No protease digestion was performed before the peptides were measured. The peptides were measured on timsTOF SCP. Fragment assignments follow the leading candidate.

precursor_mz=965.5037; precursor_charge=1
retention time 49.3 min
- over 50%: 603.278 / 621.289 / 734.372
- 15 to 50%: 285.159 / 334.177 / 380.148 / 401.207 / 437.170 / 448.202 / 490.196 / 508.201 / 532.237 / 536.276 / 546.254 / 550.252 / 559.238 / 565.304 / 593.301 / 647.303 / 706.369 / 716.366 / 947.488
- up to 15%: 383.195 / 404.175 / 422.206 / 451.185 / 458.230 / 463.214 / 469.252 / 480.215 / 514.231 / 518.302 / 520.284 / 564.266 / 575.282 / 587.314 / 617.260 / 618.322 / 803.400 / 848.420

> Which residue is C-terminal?
It is valine (V).

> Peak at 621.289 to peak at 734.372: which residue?
Taking the difference yields 113.083, in agreement with leucine or isoleucine (L/I), residue mass 113.084.

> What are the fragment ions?
565.304 (y5+), 401.207 (b4+), 564.266 (b5+), 621.289 (b6+), 734.372 (b7+), 848.420 (b8+), 383.195 (b4-H2O+), 546.254 (b5-H2O+), 603.278 (b6-H2O+), 716.366 (b7-H2O+), 536.276 (a5+), 593.301 (a6+), 947.488 (p-H2O+), 285.159 (GIN internal), 334.177 (YGI internal), 380.148 (SEY internal), 437.170 (SEYG internal), 463.214 (EYGI internal)

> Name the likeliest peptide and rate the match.
ALSEYGINV, probability 99%

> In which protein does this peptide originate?
Transcription initiation factor TFIID subunit 10 (TAF10, Q12962), residues 203 to 211.